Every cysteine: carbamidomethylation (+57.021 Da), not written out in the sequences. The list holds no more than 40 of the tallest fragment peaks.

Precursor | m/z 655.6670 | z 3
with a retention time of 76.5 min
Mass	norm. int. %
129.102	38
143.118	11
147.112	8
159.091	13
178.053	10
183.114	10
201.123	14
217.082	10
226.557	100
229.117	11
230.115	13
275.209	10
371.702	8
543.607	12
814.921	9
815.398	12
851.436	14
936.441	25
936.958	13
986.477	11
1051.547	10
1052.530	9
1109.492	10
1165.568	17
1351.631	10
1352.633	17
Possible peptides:
1) LGITTQWDAQWFNEKK [strong]
Theoretical neutral mass: 1963.9792 Da; Precursor mass error: -0.0 ppm; Matched intensity: 31%; Backbone bonds with an ion: 6 of 15; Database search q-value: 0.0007; Order taken from the database: L1-Q6, D8-A9, W11-E14
Peaks accounted for: 129.102 = y1-18, 143.118 = a2, 147.112 = y1, 159.091 = Imm-W, 275.209 = y2, 851.436 = y6, 986.477 = b9, 1165.568 = y9, 1351.631 = y10

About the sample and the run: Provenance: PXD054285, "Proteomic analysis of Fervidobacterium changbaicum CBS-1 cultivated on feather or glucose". Organism of origin: Fervidobacterium changbaicum. Conditions of this sample: strain: CBS-1; genome: CP026721. Proteolytic enzyme: trypsin. Instrument: Orbitrap Exploris 480.